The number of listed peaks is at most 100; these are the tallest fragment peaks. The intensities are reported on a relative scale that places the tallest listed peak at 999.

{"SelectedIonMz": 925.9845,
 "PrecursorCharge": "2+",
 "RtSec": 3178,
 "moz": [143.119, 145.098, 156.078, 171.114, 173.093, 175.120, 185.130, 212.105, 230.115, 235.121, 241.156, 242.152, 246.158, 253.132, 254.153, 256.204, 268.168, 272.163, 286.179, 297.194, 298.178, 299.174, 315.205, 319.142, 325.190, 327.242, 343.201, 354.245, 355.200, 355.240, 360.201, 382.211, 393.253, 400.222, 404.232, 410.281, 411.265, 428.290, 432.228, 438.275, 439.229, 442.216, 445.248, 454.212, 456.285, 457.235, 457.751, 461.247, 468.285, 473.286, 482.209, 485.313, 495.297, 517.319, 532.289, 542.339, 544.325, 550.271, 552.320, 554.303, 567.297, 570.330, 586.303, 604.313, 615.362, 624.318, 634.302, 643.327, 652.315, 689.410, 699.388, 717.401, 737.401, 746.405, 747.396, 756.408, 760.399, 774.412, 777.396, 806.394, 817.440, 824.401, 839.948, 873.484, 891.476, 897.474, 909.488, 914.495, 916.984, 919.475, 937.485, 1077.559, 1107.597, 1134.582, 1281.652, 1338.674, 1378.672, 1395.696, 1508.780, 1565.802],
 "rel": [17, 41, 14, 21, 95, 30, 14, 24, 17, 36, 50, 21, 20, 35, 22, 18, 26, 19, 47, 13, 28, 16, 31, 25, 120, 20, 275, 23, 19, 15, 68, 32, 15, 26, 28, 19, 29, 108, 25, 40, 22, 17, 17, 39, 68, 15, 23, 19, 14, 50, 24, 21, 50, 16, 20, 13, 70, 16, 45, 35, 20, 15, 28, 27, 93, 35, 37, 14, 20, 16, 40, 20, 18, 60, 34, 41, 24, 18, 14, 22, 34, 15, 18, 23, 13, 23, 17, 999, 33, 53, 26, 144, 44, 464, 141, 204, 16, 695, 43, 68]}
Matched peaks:
| m/z | ion |
|---|---|
| 175.120 | y1+ |
| 246.158 | y2+ |
| 360.201 | y3+ |
| 473.286 | y4+ |
| 544.325 | y5+ |
| 615.362 | y6+ |
| 746.405 | y7+ |
| 817.440 | y8+ |
| 914.495 | y9+ |
| 457.751 | y9++ |
| 1077.559 | y10+ |
| 1134.582 | y11+ |
| 1281.652 | y12+ |
| 1338.674 | y13+ |
| 1395.696 | y14+ |
| 1508.780 | y15+ |
| 1565.802 | y16+ |
| 839.948 | y17++ |
| 173.093 | b2+ |
| 286.179 | b3+ |
| 343.201 | b4+ |
| 456.285 | b5+ |
| 570.330 | b7+ |
| 717.401 | b8+ |
| 937.485 | b10+ |
| 897.474 | y9-NH3+ |
| 268.168 | b3-H2O+ |
| 325.190 | b4-H2O+ |
| 438.275 | b5-H2O+ |
| 495.297 | b6-H2O+ |
| 552.320 | b7-H2O+ |
| 699.388 | b8-H2O+ |
| 756.408 | b9-H2O+ |
| 919.475 | b10-H2O+ |
| 145.098 | a2+ |
| 315.205 | a4+ |
| 428.290 | a5+ |
| 909.488 | a10+ |
| 916.984 | precursor-H2O++ |
| 143.119 | internal LG-CO |
| 171.114 | internal LG |
| 185.130 | internal AL |
| 242.152 | internal ALG |
| 299.174 | internal AIN |
| 319.142 | internal GGFG |
| 355.240 | internal ALGI |
| 442.216 | internal PAMAA |
First choice: TALGIGGFGYPAMAAINAR, very strong
Calculated monoisotopic mass: 1849.9509 Da | Mass error: +1.9 ppm | Bonds covered: 17 of 18 | Protein: Protein disulfide-isomerase A6 (PDIA6, Q15084) | Taxon: Homo sapiens | Precursor neutral mass: 1849.954 Da | Residues whose order the peaks leave open: T1-A2

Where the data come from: The sample was prepared from Homo sapiens. Ion dissociation was performed by HCD.